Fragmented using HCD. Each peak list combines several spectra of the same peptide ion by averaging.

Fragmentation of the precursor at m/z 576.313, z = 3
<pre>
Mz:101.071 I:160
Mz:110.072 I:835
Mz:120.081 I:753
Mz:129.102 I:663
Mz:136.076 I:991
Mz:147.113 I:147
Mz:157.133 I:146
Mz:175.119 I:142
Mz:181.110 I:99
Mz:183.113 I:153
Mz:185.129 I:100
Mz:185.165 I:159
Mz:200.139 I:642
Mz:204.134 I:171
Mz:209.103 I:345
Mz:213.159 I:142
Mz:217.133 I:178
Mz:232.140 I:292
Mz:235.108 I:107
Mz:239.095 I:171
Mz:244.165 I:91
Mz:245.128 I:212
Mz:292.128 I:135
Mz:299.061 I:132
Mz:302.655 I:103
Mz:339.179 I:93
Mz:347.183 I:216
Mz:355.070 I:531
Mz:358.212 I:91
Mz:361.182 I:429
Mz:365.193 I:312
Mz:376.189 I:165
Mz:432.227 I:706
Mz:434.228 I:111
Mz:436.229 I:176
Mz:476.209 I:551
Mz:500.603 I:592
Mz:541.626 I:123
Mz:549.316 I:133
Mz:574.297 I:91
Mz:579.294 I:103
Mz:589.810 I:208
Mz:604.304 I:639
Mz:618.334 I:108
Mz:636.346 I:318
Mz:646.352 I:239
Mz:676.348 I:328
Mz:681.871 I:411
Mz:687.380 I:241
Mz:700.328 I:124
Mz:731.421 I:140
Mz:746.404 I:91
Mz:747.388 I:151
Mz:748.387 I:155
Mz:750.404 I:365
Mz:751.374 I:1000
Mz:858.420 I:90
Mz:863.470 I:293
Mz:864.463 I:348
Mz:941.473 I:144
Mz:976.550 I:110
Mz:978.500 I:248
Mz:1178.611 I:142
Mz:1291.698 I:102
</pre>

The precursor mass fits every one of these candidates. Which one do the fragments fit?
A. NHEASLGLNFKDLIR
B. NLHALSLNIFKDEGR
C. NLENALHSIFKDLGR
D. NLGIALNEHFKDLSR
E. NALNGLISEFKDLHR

Option: B; peptide: NLHALSLNIFKDEGR. How many b and y ions match? 1 for A, 22 for B, 4 for C, 3 for D and 1 for E.

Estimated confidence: 0.99
Peak identities: 110.072 -> immonium H, 120.081 -> immonium F, 157.133 -> int(AL-CO), 175.119 -> y1, 181.110 -> int(HA-CO), 185.129 -> int(AL), 200.139 -> a2, 209.103 -> int(HA), 232.140 -> y2, 302.655 -> y5++, 347.183 -> b3-H2O, 361.182 -> y3, 365.193 -> b3, 376.189 -> y6++, 436.229 -> b4, 476.209 -> y4, 500.603 -> y13+++, 549.316 -> b5, 589.810 -> y10++, 604.304 -> y5, 618.334 -> b6-H2O, 636.346 -> b6, 646.352 -> y11++, 681.871 -> y12++, 731.421 -> b7-H2O, 750.404 -> y13++, 751.374 -> y6, 863.470 -> b8, 864.463 -> y7, 976.550 -> b9, 978.500 -> y8, 1178.611 -> y10, 1291.698 -> y11